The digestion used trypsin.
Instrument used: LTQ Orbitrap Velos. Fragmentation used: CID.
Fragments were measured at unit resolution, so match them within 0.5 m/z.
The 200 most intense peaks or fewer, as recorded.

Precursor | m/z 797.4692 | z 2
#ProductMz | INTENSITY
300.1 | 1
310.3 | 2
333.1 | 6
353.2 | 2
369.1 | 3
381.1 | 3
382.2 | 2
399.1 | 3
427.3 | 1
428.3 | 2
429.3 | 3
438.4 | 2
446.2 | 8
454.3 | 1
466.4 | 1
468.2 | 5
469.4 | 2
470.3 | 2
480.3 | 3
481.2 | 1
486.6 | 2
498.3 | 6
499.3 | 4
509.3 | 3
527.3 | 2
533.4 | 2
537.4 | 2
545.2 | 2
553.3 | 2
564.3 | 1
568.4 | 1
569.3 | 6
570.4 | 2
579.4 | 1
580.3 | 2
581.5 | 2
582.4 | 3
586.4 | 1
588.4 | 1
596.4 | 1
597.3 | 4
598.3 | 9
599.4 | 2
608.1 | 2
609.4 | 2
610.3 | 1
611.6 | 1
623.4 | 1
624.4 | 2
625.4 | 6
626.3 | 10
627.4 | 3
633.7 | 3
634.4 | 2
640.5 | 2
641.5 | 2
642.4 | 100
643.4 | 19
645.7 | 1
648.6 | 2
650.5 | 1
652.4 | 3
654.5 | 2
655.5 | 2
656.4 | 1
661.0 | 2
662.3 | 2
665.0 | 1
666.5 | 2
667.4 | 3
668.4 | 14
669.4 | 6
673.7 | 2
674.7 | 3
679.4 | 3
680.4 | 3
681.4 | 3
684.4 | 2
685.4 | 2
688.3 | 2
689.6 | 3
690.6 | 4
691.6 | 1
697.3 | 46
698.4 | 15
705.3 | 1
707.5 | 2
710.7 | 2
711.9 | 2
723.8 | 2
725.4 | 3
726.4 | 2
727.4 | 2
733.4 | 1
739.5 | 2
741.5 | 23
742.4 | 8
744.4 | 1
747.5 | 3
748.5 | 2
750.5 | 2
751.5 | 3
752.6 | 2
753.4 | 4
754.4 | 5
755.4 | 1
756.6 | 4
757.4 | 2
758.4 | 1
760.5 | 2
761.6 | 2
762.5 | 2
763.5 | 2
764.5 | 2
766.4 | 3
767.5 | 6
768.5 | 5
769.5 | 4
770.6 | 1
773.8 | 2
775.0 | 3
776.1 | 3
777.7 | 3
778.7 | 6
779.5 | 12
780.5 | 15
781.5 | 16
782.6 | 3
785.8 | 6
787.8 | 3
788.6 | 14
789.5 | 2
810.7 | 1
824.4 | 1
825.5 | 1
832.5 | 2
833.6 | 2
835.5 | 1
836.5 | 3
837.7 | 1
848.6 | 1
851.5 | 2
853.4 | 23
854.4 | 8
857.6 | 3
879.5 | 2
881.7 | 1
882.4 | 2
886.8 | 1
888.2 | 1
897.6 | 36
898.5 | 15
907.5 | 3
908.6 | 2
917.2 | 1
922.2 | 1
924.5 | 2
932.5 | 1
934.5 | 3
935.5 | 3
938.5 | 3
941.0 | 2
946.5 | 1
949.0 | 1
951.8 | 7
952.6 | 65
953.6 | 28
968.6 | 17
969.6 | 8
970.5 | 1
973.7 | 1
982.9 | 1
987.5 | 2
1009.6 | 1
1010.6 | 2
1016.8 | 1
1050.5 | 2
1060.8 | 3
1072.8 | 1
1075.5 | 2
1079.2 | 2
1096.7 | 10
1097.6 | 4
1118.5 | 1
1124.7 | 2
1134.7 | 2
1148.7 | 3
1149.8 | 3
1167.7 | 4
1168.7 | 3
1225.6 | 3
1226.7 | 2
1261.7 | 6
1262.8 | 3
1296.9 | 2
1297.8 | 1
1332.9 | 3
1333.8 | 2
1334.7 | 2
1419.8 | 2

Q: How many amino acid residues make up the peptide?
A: Residues: 16.

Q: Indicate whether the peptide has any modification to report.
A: No reportable modification.

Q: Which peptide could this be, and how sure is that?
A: VVVEAQAVGVPVIASR
ID confidence: 0.99

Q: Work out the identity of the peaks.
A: 333.1 y3 | 446.2 y4 | 642.4 y6 | 741.5 y7 | 897.6 y9 | 968.6 y10 | 1096.7 y11 | 1167.7 y12 | 498.3 b5 | 626.3 b6 | 697.3 b7 | 853.4 b9 | 952.6 b10 | 1148.7 b12 | 1261.7 b13 | 1332.9 b14 | 1419.8 b15 | 527.3 y5-H2O | 624.4 y6-H2O | 625.4 y6-NH3 | 780.5 y8-H2O | 781.5 y8-NH3 | 1149.8 y12-H2O | 480.3 b5-H2O | 679.4 b7-H2O | 680.4 b7-NH3 | 779.5 b8-NH3 | 836.5 b9-NH3 | 934.5 b10-H2O | 935.5 b10-NH3 | 598.3 a6 | 788.6 p-H2O^2 | 627.4 b6 13C | 643.4 y6 13C | 742.4 y7 13C | 782.6 y8-NH3 13C | 837.7 b9-NH3 13C | 854.4 b9 13C | 898.5 y9 13C | 953.6 b10 13C | 969.6 y10 13C | 1097.6 y11 13C | 1168.7 y12 13C | 1262.8 b13 13C | 1333.8 b14 13C